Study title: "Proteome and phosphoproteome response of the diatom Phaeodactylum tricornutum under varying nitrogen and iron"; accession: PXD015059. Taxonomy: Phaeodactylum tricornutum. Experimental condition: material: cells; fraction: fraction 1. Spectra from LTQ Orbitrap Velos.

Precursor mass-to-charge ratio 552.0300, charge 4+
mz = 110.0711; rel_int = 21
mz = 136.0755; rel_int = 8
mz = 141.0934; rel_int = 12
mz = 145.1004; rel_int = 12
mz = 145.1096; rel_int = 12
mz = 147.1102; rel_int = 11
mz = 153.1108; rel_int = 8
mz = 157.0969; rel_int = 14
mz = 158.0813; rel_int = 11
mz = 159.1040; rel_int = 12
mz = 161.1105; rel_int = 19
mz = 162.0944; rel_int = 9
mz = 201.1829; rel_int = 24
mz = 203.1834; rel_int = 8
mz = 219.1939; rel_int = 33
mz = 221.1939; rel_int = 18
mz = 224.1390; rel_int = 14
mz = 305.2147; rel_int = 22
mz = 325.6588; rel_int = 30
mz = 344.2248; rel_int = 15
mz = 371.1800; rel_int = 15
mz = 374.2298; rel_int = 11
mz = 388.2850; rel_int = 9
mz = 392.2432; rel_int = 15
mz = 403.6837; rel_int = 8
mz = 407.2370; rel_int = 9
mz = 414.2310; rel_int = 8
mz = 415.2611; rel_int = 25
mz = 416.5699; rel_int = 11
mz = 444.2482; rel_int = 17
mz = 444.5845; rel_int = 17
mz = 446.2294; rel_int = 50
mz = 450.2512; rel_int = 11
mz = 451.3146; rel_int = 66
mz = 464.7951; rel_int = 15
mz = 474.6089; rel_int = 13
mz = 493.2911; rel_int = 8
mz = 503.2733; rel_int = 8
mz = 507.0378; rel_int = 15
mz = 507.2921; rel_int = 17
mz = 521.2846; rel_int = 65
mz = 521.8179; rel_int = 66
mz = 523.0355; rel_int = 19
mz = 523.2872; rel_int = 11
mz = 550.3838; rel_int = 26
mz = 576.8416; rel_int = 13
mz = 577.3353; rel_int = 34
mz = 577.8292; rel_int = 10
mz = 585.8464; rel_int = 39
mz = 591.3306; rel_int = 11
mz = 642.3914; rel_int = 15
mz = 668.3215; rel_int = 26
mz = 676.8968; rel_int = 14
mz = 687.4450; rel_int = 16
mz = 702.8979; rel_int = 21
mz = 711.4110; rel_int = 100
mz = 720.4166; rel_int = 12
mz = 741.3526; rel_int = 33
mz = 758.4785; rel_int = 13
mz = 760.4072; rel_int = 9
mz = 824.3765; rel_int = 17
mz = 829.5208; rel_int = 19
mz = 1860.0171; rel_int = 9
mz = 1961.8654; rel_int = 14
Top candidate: (itraq8)-SEM(ox)SS(ph)LQNVAAHVK(itraq8)
Certainty: 65%
Could also be: (itraq8)-SEM(ox)S(ph)SLQNVAAHVK(itraq8) [30%]
The site of the modification is ambiguous.
Peak assignments, taking the likeliest candidate: 110.0711 -> imm(H), 305.2147 -> tag ion, 344.2248 -> y3++, 392.2432 -> b1, 415.2611 -> y5++, 451.3146 -> y1, 464.7951 -> y6++, 493.2911 -> a2, 503.2733 -> b2-H2O, 521.2846 -> b2, 521.8179 -> y7++, 550.3838 -> y2, 577.3353 -> y8-NH3++, 577.8292 -> y8-NH3++ isotope, 585.8464 -> y8++, 642.3914 -> y9++, 668.3215 -> b3, 676.8968 -> y10-H3PO4++, 687.4450 -> y3, 720.4166 -> y11-H3PO4++, 758.4785 -> y4, 824.3765 -> b5-H3PO4, 829.5208 -> y5